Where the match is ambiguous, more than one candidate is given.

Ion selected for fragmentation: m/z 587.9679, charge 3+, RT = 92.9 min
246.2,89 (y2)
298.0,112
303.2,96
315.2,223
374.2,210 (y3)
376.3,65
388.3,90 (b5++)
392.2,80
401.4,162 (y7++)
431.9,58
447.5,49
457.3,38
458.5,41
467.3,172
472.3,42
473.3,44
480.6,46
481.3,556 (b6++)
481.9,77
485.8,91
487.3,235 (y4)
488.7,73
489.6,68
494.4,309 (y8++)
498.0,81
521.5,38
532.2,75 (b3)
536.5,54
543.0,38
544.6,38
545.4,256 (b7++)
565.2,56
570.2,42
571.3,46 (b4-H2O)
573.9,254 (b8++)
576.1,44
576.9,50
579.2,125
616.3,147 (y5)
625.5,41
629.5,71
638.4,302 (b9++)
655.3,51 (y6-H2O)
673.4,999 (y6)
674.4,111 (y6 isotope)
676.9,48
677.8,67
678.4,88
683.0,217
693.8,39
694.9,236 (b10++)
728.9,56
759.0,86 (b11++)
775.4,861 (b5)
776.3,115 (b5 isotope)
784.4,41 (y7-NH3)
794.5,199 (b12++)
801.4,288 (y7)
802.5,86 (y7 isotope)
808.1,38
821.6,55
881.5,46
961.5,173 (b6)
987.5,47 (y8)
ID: [TMT6plex]-NTSGWWQGELQAR
Match probability: 99%
Bond coverage: 9 of 12; Species: Homo sapiens; Measured neutral mass: 1760.882 Da

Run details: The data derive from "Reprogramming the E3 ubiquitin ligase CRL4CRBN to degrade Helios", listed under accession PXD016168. The origin of the sample is Homo sapiens. Protease for the digest: trypsin. The peptide ions were fragmented by CID; the mass spectrometer was Orbitrap Fusion Lumos. Expect fragment mass errors of up to 0.5 m/z.